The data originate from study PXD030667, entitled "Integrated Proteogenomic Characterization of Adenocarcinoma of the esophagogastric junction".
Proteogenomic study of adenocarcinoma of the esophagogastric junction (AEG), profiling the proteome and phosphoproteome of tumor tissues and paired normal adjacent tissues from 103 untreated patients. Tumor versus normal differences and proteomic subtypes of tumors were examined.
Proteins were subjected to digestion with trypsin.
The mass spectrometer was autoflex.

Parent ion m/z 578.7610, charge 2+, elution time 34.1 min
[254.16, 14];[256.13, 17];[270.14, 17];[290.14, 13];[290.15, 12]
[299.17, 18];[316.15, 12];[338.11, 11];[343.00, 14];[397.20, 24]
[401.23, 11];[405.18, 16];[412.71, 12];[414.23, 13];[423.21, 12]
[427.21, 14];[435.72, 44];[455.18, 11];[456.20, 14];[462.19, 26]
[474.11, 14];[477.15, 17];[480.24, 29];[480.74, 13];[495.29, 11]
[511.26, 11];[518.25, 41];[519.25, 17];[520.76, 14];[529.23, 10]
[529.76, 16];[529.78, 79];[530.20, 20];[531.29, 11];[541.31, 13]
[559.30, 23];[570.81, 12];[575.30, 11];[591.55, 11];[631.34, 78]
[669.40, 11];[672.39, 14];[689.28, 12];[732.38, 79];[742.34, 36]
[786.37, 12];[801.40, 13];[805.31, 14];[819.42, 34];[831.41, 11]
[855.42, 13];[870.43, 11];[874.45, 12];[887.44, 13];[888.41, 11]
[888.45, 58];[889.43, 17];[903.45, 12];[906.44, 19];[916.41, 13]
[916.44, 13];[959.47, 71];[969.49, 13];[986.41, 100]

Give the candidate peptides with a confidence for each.
  VAS[Phospho]STLLDDR, probability 0.90
  VASS[Phospho]TLLDDR, probability 0.10
Too few site-determining ions to place the modification firmly.

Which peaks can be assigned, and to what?
290.15 → y2
338.11 → b3
405.18 → y3
480.24 → y9-H3PO4²⁺
518.25 → y4
529.23 → y9²⁺
529.78 → p-H3PO4²⁺
541.31 → b6-H3PO4
631.34 → y5
732.38 → y6
801.40 → y7-H2O
819.42 → y7
888.45 → y8-H3PO4
959.47 → y9-H3PO4
986.41 → y8